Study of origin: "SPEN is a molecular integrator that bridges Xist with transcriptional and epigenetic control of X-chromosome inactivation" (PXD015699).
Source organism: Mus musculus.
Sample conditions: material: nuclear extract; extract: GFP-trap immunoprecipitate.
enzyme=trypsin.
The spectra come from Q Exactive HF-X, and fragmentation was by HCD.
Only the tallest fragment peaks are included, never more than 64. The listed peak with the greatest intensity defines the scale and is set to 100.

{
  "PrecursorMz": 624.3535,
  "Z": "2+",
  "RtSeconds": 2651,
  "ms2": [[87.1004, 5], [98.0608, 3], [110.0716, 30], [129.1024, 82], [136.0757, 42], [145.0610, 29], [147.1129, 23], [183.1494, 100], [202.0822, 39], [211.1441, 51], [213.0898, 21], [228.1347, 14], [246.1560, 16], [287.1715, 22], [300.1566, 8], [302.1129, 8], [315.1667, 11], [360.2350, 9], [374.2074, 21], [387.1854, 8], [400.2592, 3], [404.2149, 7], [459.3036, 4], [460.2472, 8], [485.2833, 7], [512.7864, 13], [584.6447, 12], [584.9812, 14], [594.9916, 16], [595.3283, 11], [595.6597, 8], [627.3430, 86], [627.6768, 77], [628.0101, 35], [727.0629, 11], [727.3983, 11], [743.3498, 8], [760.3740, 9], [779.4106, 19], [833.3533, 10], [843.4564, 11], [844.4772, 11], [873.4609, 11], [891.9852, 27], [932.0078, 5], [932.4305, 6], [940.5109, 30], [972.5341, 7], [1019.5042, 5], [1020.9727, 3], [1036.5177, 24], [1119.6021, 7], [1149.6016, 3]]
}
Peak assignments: 129.10 [y1-H2O], 147.11 [y1], 387.19 [y3-NH3], 404.21 [y3], 844.48 [b7], 972.53 [b8], 1119.60 [y9]
Matches:
1. KFQDLLVQEK: probable, 90%
Mods: none
Elemental formula: C57H94N14O17
Matched intensity: 14%
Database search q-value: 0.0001
Organism: Mus musculus